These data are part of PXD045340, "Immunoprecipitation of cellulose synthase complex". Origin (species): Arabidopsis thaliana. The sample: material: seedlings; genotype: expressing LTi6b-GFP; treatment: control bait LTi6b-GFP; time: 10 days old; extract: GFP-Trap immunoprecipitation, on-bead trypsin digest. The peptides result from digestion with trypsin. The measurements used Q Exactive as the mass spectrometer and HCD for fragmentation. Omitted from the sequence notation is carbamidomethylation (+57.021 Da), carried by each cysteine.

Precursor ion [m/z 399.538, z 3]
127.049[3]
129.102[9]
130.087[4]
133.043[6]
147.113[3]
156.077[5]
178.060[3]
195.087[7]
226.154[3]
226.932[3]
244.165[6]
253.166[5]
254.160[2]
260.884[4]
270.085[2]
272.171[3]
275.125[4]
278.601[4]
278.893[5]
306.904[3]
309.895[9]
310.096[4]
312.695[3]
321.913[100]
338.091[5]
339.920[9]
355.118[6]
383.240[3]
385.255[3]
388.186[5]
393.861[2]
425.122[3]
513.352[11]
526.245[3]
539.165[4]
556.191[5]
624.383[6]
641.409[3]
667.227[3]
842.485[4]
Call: CGHSNQLRPK, 0.99
Mods: only the fixed ones | Theoretical neutral mass: 1195.5880 Da | Matched intensity: 33% | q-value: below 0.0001 | Source protein: Ubiquitin-ribosomal protein eL40z fusion protein (RPL40A, B9DHA6) | Position in protein: 115-124 | Observed mass: 1195.592 Da | Order not fixed by the main ion series: C1-H3, S4-N5, L7-R8
Matched peaks: 147.113 (y1), 244.165 (y2), 513.352 (y4), 641.409 (y5), 842.485 (y7), 355.118 (b3), 178.060 (b3(2+)), 556.191 (b5), 278.601 (b5(2+)), 129.102 (y1-18), 130.087 (y1-17), 226.154 (y2-18), 383.240 (y3-17), 624.383 (y5-17), 312.695 (y5-17(2+)), 539.165 (b5-17), 270.085 (b5-17(2+)), 667.227 (b6-17), 133.043 (a1), 393.861 (parent-17(3+))